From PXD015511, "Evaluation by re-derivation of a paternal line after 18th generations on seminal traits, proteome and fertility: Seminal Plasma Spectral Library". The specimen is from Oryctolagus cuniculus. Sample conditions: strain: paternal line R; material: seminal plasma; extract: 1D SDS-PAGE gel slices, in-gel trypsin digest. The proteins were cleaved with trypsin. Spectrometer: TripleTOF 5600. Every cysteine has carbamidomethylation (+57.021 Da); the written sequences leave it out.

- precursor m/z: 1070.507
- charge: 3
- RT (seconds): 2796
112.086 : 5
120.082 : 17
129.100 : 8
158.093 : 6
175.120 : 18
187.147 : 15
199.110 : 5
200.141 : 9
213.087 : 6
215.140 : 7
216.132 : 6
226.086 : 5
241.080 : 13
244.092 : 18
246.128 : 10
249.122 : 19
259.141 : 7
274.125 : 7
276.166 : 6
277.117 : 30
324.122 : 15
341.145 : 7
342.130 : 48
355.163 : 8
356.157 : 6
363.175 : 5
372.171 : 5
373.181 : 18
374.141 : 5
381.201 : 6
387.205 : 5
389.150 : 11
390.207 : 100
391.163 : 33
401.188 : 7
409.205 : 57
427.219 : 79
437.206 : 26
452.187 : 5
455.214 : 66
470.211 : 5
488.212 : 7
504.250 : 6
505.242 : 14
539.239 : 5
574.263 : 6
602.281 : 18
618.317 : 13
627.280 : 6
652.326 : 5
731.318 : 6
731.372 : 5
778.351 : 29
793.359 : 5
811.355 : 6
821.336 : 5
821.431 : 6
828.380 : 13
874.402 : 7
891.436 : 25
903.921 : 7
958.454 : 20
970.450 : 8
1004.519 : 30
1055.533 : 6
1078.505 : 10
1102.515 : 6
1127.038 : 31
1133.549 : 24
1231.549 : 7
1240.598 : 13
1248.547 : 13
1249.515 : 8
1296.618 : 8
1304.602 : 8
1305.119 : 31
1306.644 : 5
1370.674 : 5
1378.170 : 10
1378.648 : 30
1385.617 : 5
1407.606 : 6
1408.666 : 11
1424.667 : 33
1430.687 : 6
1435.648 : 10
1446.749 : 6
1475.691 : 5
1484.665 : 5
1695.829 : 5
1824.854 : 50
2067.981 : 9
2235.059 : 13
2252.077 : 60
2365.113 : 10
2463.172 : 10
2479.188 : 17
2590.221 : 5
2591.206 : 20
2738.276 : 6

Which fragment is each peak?
immonium R-NH3 = 112.086, immonium F = 120.082, y1-NH3 = 158.093, y1 = 175.120, a2 = 213.087, internal TI = 215.140, b2 = 241.080, internal EN = 244.092, internal FE-CO = 249.122, y2-NH3 = 259.141, y2 = 276.166, internal FE = 277.117, b3-H2O = 324.122, b3 = 342.130, y3-NH3 = 373.181, internal LLC = 387.205, internal CLD = 389.150, y3 = 390.207, internal FEN = 391.163, a4 = 427.219, b4-H2O = 437.206, b4 = 455.214, y4-NH3 = 488.212, y4 = 505.242, b5 = 602.281, y5 = 618.317, b6 = 731.318, y6 = 778.351, y7-NH3 = 874.402, y7 = 891.436, y14-H2O++ = 903.921, b8 = 958.454, y15++ = 970.450, y8 = 1004.519, y9 = 1133.549, y10 = 1296.618, y21++ = 1304.602, y22++ = 1378.170, y11 = 1424.667, y13 = 1695.829, y14 = 1824.854, y16 = 2067.981, y18-NH3 = 2235.059, y18 = 2252.077, y19 = 2365.113, y20 = 2479.188, y21-H2O = 2590.221, y21-NH3 = 2591.206, y22-NH3 = 2738.276

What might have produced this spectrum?
#1 [Gln->pyro-Glu]-QETIFENLPSKDERDQYELLCLDNTR (confident)

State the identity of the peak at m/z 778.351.
The annotation at m/z 778.351 is y6, which stands for the last 6 residues (CLDNTR), charge 1+.

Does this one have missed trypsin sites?
2 altogether: after K11 and R14.

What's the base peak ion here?
The peak at m/z 390.207 belongs to y3, i.e. the last 3 residues (NTR), charge 1+.